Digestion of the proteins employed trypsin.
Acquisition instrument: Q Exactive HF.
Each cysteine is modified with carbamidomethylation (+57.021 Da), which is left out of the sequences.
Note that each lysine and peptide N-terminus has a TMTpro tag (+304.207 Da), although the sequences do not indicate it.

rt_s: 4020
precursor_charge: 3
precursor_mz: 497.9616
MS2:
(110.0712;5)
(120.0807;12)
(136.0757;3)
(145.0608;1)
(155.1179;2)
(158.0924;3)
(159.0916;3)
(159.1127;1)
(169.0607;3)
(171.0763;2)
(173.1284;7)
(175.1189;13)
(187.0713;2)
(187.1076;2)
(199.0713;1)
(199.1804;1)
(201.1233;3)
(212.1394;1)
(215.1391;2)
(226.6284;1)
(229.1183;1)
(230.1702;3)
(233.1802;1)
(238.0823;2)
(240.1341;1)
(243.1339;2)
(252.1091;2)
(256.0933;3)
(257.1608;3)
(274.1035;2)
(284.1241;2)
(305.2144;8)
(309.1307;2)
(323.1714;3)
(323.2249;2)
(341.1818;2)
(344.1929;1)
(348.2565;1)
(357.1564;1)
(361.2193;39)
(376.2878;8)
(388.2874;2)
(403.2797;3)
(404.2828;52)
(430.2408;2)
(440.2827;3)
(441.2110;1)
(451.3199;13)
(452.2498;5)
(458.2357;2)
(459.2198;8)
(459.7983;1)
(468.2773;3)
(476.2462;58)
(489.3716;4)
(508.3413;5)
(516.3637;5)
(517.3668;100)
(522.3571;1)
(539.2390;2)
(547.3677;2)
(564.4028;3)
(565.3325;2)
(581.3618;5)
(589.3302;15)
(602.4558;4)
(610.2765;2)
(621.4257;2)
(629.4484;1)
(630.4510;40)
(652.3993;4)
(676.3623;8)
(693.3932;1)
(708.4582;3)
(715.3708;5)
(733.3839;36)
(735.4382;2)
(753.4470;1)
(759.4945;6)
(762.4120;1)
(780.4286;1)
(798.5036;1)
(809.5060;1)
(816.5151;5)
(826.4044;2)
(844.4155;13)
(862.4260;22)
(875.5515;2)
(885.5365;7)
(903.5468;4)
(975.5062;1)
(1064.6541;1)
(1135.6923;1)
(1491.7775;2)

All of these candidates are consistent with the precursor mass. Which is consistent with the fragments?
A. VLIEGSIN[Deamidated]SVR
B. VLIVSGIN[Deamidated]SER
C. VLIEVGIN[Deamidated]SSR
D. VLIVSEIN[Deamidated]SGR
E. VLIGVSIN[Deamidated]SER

A.

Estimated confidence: confident, 99%
Fragment ions: 175.1189: y1; 361.2193: y3; 476.2462: y4; 589.3302: y5; 676.3623: y6; 733.3839: y7; 862.4260: y8; 975.5062: y9; 404.2828: b1; 517.3668: b2; 630.4510: b3; 759.4945: b4; 816.5151: b5; 903.5468: b6; 158.0924: y1-NH3; 257.1608: y2-NH3; 344.1929: y3-NH3; 458.2357: y4-H2O; 459.2198: y4-NH3; 715.3708: y7-H2O; 844.4155: y8-H2O; 798.5036: b5-H2O; 885.5365: b6-H2O; 376.2878: a1; 489.3716: a2; 602.4558: a3; 875.5515: a6; 145.0608: GS internal; 159.1127: SV-CO internal; 169.0607: EG-H2O internal; 173.1284: SI-CO internal; 187.0713: EG internal; 187.1076: SV internal; 201.1233: SI internal; 215.1391: IE-CO internal; 229.1183: IN[Deamidated] internal; 243.1339: IE internal; 256.0933: EGS-H2O internal; 274.1035: EGS internal; 305.2144: tag ion